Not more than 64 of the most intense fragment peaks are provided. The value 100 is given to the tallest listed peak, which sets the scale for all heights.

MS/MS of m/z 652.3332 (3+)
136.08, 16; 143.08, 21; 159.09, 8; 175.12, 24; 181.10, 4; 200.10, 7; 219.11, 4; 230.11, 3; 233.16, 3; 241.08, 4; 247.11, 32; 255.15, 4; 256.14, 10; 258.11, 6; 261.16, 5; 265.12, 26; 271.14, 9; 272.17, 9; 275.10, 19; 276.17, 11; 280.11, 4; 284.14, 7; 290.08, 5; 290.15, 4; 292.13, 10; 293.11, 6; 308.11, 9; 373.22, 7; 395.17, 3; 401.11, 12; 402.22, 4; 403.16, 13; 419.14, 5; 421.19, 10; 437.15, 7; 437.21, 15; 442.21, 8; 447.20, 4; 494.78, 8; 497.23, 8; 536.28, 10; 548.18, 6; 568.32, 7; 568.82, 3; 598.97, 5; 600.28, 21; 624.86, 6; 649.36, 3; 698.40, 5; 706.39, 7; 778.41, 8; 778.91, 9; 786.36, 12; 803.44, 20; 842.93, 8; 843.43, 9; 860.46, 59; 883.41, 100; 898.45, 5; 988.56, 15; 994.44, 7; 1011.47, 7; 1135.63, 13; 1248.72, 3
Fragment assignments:
y_8 860.46
y_1 175.12
b_2 143.08
y_7 803.44
imm Y 136.08
y_9 988.56
y_10 1135.63
y_4 536.28
int. C(+57.02)FL 421.19
y_13++ isotope 778.91
y_8-NH3 843.43
y_2 272.17
b_3 271.14
y_13++ 778.41
y_14++ 842.93
y_9++ 494.78
y_10++ 568.32
y_6 706.39
int. EC(+57.02)F 437.15
y_3 373.22
y_11++ 624.86
y_12++ 698.40
int. EC(+57.02)F-H2O 419.14
y_15-NH3++ 898.45
y_7++ 402.22
y_2-NH3 255.15
y_11 1248.72
y_5 649.36
Match: AAQEC(+57.02)FLFKGPGLYTPR
Estimated confidence: confident
Close rivals: nothing close
Mods: carbamidomethylation on C5; Elemental formula: C90H135N23O24S; Calculated mass: 1953.9771 Da; Matched intensity: 43%; From protein: Major vault protein-like protein (LtaPh_2102200, A0A640KGN1); Location: 164-180; Organism: Leishmania tarentolae; Stretches of unproven order: none
Probably mixed in: EYQPWYFDR (2+, m/z 652.29): y_2 290.15, b_2 293.11, y_3 437.21, y_4 600.28, y_5 786.36, y_6 883.41, y_7 1011.47

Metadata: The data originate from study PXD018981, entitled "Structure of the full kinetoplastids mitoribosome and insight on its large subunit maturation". The study covers Leishmania tarentolae and Trypanosoma cruzi cruzi. Digestion of the proteins employed trypsin. Fragmentation was carried out by HCD, with Q Exactive as the instrument.